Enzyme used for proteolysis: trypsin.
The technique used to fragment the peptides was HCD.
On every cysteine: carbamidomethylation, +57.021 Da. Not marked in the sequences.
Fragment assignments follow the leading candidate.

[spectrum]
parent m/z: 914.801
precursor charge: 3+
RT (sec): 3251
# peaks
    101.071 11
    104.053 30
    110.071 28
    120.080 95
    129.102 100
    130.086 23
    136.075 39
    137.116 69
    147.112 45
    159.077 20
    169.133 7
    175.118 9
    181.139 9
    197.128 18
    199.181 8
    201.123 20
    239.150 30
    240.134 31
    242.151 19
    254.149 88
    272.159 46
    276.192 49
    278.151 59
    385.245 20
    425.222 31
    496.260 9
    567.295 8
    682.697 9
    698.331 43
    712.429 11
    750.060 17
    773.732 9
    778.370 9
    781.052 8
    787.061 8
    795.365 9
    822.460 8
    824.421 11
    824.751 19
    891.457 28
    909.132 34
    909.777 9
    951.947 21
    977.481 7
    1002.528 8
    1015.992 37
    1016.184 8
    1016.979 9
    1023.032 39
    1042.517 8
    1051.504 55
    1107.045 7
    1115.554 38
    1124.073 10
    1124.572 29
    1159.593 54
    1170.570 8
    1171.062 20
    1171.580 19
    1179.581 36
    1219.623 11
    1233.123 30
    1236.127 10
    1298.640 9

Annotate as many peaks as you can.
y1 +K: 147.112
y2 +M: 278.151
y3 +F: 425.222
y4 +A: 496.260
y5 +A: 567.295
y6 +M: 698.331
y13²⁺: 795.365
y16²⁺ +LAE: 951.947
y17²⁺ +K: 1015.992
y18²⁺ +A: 1051.504
y19²⁺ +K: 1115.554
y20²⁺ +Q: 1179.581
y21²⁺ +I: 1236.127
y21³⁺: 824.421
b2 +AS: 159.077
b3 +L: 272.159
b4 +I: 385.245
b7 +QKA: 712.429
b18²⁺: 1023.032
b20²⁺ +MA: 1124.073
b21²⁺ +A: 1159.593
b22²⁺ +F: 1233.123
b23²⁺ +M: 1298.640
y1-H2O: 129.102
y1-NH3: 130.086
y18-H2O²⁺: 1042.517
y19-NH3²⁺: 1107.045
y20-H2O²⁺: 1170.570
y20-NH3²⁺: 1171.062
b3-H2O: 254.149
p-NH3³⁺: 909.132
int SL: 201.123
int IQ: 242.151
immonium Q: 101.071
immonium M: 104.053
immonium F: 120.080
immonium Y: 136.075
y21³⁺ iso1: 824.751

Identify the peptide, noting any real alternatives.
ASLIQKAKLAEQAERYEDMAAFMK
Probability correct: 0.99